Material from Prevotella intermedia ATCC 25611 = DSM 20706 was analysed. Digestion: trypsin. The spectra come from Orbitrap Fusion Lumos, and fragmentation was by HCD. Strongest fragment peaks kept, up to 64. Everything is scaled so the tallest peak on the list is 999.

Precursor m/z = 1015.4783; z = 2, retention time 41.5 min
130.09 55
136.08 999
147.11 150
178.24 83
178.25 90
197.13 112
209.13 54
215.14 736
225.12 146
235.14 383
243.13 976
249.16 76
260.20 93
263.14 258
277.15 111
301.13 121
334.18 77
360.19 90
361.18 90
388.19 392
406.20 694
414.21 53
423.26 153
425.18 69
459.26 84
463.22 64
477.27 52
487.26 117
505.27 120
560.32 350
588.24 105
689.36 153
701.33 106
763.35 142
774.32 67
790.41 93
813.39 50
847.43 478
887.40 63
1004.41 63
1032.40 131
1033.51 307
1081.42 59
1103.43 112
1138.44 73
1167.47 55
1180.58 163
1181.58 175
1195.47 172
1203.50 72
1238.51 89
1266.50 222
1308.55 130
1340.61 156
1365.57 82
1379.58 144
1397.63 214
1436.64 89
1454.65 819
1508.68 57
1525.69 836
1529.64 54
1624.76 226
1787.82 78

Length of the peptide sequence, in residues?
The peptide has 17 residues.

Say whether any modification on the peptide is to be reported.
Yes, namely carbamidomethylation on C8.

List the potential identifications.
1) EIYVAGGC(cam)FWGTEHYIK (prob. 0.99)

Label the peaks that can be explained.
[(147.11, "y_1"), (260.20, "y_2"), (423.26, "y_3"), (560.32, "y_4"), (689.36, "y_5"), (790.41, "y_6"), (847.43, "y_7"), (1033.51, "y_8"), (1180.58, "y_9"), (1340.61, "y_10"), (1397.63, "y_11"), (1454.65, "y_12"), (1525.69, "y_13"), (763.35, "y_13(2+)"), (1624.76, "y_14"), (1787.82, "y_15"), (243.13, "b_2"), (406.20, "b_3"), (505.27, "b_4"), (130.09, "y_1-NH3"), (1436.64, "y_12-H2O"), (225.12, "b_2-H2O"), (388.19, "b_3-H2O"), (487.26, "b_4-H2O"), (215.14, "a_2"), (477.27, "a_4"), (235.14, "internal YV-CO"), (249.16, "internal IY-CO"), (263.14, "internal YV"), (277.15, "internal IY"), (301.13, "internal HY"), (334.18, "internal YVA"), (414.21, "internal HYI"), (425.18, "internal GTEH"), (136.08, "imm Y"), (1181.58, "y_9 iso1")]

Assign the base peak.
The peak at m/z 136.08 belongs to imm Y, i.e. the immonium ion of tyrosine.

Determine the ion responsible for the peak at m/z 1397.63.
At m/z 1397.63 the ion is y_11, which denotes the last 11 residues (GCFWGTEHYIK), charge 1+.

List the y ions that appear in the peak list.
y1, y2, y3, y4, y5, y6, y7, y8, y9, y10, y11, y12, y13, y14 and y15.